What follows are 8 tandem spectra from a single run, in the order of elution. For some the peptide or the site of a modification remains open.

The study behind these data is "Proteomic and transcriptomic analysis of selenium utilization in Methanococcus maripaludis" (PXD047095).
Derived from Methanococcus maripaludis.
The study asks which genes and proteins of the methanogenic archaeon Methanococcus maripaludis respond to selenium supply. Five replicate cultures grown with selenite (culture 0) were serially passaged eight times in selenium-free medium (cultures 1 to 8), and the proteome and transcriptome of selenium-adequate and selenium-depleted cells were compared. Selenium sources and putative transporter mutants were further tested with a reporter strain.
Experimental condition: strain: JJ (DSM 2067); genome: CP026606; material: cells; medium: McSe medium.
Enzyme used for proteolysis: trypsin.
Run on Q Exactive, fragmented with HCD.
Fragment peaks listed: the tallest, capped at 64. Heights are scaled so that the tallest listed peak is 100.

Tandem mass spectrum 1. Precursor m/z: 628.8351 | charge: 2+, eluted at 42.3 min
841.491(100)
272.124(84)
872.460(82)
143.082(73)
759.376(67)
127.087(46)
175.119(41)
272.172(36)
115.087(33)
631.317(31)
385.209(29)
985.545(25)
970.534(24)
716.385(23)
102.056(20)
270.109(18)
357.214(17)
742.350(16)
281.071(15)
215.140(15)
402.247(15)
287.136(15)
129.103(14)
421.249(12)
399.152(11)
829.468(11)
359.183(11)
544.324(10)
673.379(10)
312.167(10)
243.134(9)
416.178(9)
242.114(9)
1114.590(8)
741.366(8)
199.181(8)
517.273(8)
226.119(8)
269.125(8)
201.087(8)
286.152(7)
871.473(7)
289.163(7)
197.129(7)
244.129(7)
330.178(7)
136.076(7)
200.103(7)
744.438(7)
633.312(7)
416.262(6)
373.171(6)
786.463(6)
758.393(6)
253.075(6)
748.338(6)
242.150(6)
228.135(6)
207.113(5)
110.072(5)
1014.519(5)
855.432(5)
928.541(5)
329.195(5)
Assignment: AAEIIQNN(+0.98)LNR - 0.95
Mass error: +2.8 ppm
Bond coverage: 9 of 10
Measured neutral mass: 1255.656 Da
Order not fixed by the main ion series: none
Ions assigned:
| m/z | ion |
|---|---|
| 175.119 | y1 |
| 289.163 | y2 |
| 402.247 | y3 |
| 517.273 | y4 |
| 631.317 | y5 |
| 759.376 | y6 |
| 872.460 | y7 |
| 985.545 | y8 |
| 1114.590 | y9 |
| 143.082 | b2 |
| 272.124 | b3 |
| 385.209 | b4 |
| 742.350 | y6-NH3 |
| 115.087 | a2 |
| 244.129 | a3 |
| 357.214 | a4 |
| 201.087 | int. AE |
| 215.140 | int. EI-CO |
| 228.135 | int. LN |
| 242.150 | int. IQ |
| 243.134 | int. EI |
| 102.056 | imm. E |

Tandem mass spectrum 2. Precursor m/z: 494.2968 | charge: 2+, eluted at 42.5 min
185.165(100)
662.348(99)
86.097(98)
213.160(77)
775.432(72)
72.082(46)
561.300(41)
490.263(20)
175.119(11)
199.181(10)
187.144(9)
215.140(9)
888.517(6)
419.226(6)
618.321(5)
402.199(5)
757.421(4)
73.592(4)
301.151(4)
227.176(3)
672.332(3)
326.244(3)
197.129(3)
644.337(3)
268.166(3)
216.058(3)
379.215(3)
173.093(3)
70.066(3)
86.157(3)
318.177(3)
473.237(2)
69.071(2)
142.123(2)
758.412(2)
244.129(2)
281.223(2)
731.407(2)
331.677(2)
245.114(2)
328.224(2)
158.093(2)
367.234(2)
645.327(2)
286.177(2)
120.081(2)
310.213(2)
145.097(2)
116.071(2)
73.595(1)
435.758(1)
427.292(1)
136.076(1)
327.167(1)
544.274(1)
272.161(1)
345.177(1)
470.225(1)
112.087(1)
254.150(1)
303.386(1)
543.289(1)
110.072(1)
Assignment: VLITAATE(+14.02)R - 0.90
Mass error: +3.0 ppm
Bond coverage: 8 of 8
Measured neutral mass: 986.579 Da
Order not fixed by the main ion series: none
Ions assigned:
| m/z | ion |
|---|---|
| 175.119 | y1 |
| 318.177 | y2 |
| 419.226 | y3 |
| 490.263 | y4 |
| 561.300 | y5 |
| 662.348 | y6 |
| 331.677 | y6^2 |
| 775.432 | y7 |
| 888.517 | y8 |
| 213.160 | b2 |
| 326.244 | b3 |
| 427.292 | b4 |
| 158.093 | y1-NH3 |
| 301.151 | y2-NH3 |
| 402.199 | y3-NH3 |
| 473.237 | y4-NH3 |
| 543.289 | y5-H2O |
| 544.274 | y5-NH3 |
| 644.337 | y6-H2O |
| 645.327 | y6-NH3 |
| 757.421 | y7-H2O |
| 758.412 | y7-NH3 |
| 379.215 | y7-H2O^2 |
| 435.758 | y8-H2O^2 |
| 185.165 | a2 |
| 145.097 | int. TA-CO |
| 173.093 | int. TA |
| 187.144 | int. IT-CO |
| 197.129 | int. IT-H2O |
| 199.181 | int. LI-CO |
| 215.140 | int. IT |
| 227.176 | int. LI |
| 244.129 | int. TAA |
| 245.114 | int. TE(+14.02) |
| 268.166 | int. ITA-H2O |
| 286.177 | int. ITA |
| 310.213 | int. LIT-H2O |
| 328.224 | int. LIT |
| 345.177 | int. TAAT |
| 72.082 | imm. V |
| 86.097 | imm. L/I |
| 112.087 | imm. R-NH3 |

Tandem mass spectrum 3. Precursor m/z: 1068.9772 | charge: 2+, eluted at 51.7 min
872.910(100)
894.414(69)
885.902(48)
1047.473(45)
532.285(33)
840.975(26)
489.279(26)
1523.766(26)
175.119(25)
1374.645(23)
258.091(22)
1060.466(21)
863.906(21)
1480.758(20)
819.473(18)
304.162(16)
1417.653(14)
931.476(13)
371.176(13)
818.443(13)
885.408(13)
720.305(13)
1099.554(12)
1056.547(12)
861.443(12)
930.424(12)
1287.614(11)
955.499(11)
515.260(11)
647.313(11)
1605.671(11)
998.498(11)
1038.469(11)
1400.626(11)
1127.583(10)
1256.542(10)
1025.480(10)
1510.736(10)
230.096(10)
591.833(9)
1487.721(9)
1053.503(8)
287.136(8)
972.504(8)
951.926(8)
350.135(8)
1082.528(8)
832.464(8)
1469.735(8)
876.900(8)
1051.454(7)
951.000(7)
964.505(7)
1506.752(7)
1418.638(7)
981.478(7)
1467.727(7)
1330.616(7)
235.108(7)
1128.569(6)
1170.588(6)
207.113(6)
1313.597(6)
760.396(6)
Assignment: AYDPC(+57.02)LSC(+57.02)ATHTIDGK(+43.01)ER - 0.90
Mass error: +1.6 ppm
Bond coverage: 13 of 17
Measured neutral mass: 2135.940 Da
Order not fixed by the main ion series: A1-Y2, P4-L6, G15-K16
Ions assigned:
| m/z | ion |
|---|---|
| 175.119 | y1 |
| 304.162 | y2 |
| 532.285 | y4 |
| 647.313 | y5 |
| 760.396 | y6 |
| 861.443 | y7 |
| 998.498 | y8 |
| 1099.554 | y9 |
| 1170.588 | y10 |
| 1330.616 | y11 |
| 1417.653 | y12 |
| 894.414 | y15^2 |
| 951.926 | y16^2 |
| 235.108 | b2 |
| 350.135 | b3 |
| 720.305 | b6 |
| 1605.671 | b14 |
| 287.136 | y2-NH3 |
| 515.260 | y4-NH3 |
| 981.478 | y8-NH3 |
| 1082.528 | y9-NH3 |
| 1313.597 | y11-NH3 |
| 1400.626 | y12-NH3 |
| 885.408 | y15-H2O^2 |
| 885.902 | y15-NH3^2 |
| 207.113 | a2 |
| 1060.466 | parent-NH3^2 |
| 230.096 | int. PC(+57.02)-CO |
| 258.091 | int. PC(+57.02) |
| 371.176 | int. PC(+57.02)L |

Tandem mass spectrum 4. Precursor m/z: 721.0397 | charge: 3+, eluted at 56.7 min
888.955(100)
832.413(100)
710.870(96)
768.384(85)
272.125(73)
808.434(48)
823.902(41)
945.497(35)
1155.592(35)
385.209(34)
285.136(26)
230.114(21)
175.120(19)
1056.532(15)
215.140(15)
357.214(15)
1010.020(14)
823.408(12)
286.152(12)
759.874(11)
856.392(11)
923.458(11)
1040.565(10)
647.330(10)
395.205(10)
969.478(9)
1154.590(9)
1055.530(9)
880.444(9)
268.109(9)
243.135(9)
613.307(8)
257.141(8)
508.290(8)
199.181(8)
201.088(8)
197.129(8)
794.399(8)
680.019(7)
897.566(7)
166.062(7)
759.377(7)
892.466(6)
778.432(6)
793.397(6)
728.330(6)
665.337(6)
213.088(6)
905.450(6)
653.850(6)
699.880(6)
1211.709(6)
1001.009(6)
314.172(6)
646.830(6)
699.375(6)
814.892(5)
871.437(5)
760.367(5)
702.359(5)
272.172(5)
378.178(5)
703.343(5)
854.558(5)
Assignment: AAEIIQN(+0.98)NLNRDSNVIYGR - 0.95
Mass error: +2.3 ppm
Bond coverage: 12 of 18
Measured neutral mass: 2160.097 Da
Order not fixed by the main ion series: L9-R11, S13-V15, Y17-G18
Ions assigned:
| m/z | ion |
|---|---|
| 175.120 | y1 |
| 395.205 | y3 |
| 508.290 | y4 |
| 808.434 | y7 |
| 923.458 | y8 |
| 653.850 | y11^2 |
| 710.870 | y12^2 |
| 768.384 | y13^2 |
| 832.413 | y14^2 |
| 888.955 | y15^2 |
| 945.497 | y16^2 |
| 1010.020 | y17^2 |
| 272.125 | b3 |
| 385.209 | b4 |
| 378.178 | y3-NH3 |
| 905.450 | y8-H2O |
| 702.359 | y12-NH3^2 |
| 759.377 | y13-H2O^2 |
| 759.874 | y13-NH3^2 |
| 823.408 | y14-H2O^2 |
| 823.902 | y14-NH3^2 |
| 880.444 | y15-NH3^2 |
| 1001.009 | y17-H2O^2 |
| 357.214 | a4 |
| 201.088 | int. AE |
| 215.140 | int. EI-CO |
| 243.135 | int. EI |
| 314.172 | int. AEI |

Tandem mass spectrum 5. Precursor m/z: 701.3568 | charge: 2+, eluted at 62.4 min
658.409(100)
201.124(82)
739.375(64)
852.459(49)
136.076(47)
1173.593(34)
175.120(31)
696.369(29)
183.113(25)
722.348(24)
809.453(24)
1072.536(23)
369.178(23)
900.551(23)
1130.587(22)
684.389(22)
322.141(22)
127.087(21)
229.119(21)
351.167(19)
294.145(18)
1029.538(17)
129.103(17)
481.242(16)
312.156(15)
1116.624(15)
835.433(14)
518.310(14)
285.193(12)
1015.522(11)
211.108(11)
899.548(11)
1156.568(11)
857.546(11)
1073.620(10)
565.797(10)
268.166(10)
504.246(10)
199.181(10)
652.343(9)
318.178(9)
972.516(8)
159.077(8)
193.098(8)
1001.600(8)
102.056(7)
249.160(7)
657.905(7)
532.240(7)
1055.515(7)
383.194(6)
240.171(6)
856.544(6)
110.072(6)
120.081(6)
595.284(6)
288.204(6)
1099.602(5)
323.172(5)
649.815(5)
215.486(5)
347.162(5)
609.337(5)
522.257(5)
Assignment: EVTGYISKYE(+57.02)R - 0.40; alternatively EVTGYISK(+57.02)YER - 0.35
Measured neutral mass: 1400.699 Da
Ions assigned (top candidate):
| m/z | ion |
|---|---|
| 175.120 | y1 |
| 652.343 | y4 |
| 739.375 | y5 |
| 852.459 | y6 |
| 1015.522 | y7 |
| 1072.536 | y8 |
| 1173.593 | y9 |
| 229.119 | b2 |
| 722.348 | y5-NH3 |
| 835.433 | y6-NH3 |
| 1055.515 | y8-NH3 |
| 1156.568 | y9-NH3 |
| 211.108 | b2-H2O |
| 312.156 | b3-H2O |
| 369.178 | b4-H2O |
| 532.240 | b5-H2O |
| 102.056 | a1 |
| 201.124 | a2 |
| 159.077 | int. TG |
| 322.141 | int. TGY |
| 136.076 | imm. Y |

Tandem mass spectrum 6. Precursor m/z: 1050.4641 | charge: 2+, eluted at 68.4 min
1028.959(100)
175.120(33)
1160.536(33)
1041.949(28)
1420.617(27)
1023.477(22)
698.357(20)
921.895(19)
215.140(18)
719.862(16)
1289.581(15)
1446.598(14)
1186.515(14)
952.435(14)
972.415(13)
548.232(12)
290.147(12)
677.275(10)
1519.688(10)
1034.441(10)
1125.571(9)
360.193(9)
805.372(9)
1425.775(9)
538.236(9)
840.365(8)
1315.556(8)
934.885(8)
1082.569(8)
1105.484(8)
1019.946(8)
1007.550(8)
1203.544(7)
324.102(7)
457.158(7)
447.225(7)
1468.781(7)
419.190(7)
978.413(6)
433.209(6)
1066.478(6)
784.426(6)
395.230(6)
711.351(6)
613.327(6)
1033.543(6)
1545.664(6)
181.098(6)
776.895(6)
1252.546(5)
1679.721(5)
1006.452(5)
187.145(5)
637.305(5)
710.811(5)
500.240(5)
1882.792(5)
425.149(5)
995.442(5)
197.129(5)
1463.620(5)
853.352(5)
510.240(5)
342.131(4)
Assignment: ITYC(+57.02)VMEHAFKE(+57.02)DEDR - 0.30; alternatively ITYC(+57.02)VMEHAFK(+57.02)EDEDR - 0.25; alternatively ITYC(+57.02)VMEHAFKED(+57.02)EDR - 0.15
Measured neutral mass: 2098.914 Da
Ions assigned (top candidate):
| m/z | ion |
|---|---|
| 175.120 | y1 |
| 290.147 | y2 |
| 419.190 | y3 |
| 995.442 | y7 |
| 1066.478 | y8 |
| 1203.544 | y9 |
| 1463.620 | y11 |
| 215.140 | b2 |
| 538.236 | b4 |
| 637.305 | b5 |
| 1034.441 | b8 |
| 1105.484 | b9 |
| 1252.546 | b10 |
| 978.413 | y7-NH3 |
| 1186.515 | y9-NH3 |
| 1315.556 | y10-NH3 |
| 1446.598 | y11-NH3 |
| 1545.664 | y12-NH3 |
| 853.352 | y13-NH3^2 |
| 934.885 | y14-NH3^2 |
| 197.129 | b2-H2O |
| 360.193 | b3-H2O |
| 187.145 | a2 |
| 510.240 | a4 |
| 1006.452 | a8 |
| 1041.949 | parent-NH3^2 |
| 425.149 | int. TYC(+57.02) |

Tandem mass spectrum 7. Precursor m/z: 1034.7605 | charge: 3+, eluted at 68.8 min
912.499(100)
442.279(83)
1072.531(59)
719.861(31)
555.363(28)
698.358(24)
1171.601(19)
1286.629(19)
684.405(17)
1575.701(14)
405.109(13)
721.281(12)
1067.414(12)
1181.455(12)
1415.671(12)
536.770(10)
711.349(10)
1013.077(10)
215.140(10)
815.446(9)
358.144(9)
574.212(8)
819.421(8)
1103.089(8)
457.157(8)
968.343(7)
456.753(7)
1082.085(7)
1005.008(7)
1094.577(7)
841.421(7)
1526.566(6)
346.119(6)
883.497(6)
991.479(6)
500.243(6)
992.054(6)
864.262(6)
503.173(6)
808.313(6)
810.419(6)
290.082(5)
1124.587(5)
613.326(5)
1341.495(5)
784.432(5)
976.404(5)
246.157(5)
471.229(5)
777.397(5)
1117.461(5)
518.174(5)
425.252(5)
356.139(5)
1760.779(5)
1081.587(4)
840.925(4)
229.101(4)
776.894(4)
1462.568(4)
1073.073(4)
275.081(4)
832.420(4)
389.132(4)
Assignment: MSHM(+15.99)AFSC(+57.02)VNC(+57.02)GQC(+57.02)EDVC(+57.02)PMEIPVAR with an M+1 precursor - 0.95
Bond coverage: 20 of 25
Measured neutral mass: 3101.260 Da (M+1 peak)
Order not fixed by the main ion series: M1-H3, G12-Q13, P23-V24, A25-R26
Ions assigned:
| m/z | ion |
|---|---|
| 246.157 | y2 |
| 442.279 | y4 |
| 555.363 | y5 |
| 684.405 | y6 |
| 815.446 | y7 |
| 912.499 | y8 |
| 456.753 | y8^2 |
| 1072.531 | y9 |
| 536.770 | y9^2 |
| 1171.601 | y10 |
| 1286.629 | y11 |
| 1415.671 | y12 |
| 1575.701 | y13 |
| 1760.779 | y15 |
| 356.139 | b3 |
| 503.173 | b4 |
| 574.212 | b5 |
| 721.281 | b6 |
| 808.313 | b7 |
| 968.343 | b8 |
| 1067.414 | b9 |
| 1181.455 | b10 |
| 1341.495 | b11 |
| 1526.566 | b13 |
| 425.252 | y4-NH3 |
| 1117.461 | b10-CH4SO |
| 1462.568 | b13-CH4SO |
| 229.101 | int. PM |
| 275.081 | int. NC(+57.02) |
| 290.082 | int. C(+57.02)E |
| 346.119 | int. C(+57.02)GQ |
| 358.144 | int. PME |
| 389.132 | int. C(+57.02)PM |
| 405.109 | int. C(+57.02)ED |
| 471.229 | int. PMEI |
| 518.174 | int. C(+57.02)PME |

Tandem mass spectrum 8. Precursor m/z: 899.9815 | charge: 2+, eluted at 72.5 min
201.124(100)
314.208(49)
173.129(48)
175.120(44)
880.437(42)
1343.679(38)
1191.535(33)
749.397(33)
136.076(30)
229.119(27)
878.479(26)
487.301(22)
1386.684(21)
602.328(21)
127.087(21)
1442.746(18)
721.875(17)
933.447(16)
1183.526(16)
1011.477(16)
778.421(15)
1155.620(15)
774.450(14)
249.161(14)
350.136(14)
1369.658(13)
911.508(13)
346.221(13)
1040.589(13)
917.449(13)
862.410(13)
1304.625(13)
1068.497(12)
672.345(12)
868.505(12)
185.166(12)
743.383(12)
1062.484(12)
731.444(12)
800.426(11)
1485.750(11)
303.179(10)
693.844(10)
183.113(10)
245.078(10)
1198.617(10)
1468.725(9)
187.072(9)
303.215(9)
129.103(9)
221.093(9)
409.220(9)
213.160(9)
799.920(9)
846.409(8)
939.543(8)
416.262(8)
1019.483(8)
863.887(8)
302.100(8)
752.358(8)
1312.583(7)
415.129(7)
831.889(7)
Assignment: no confident match
Measured neutral mass: 1797.948 Da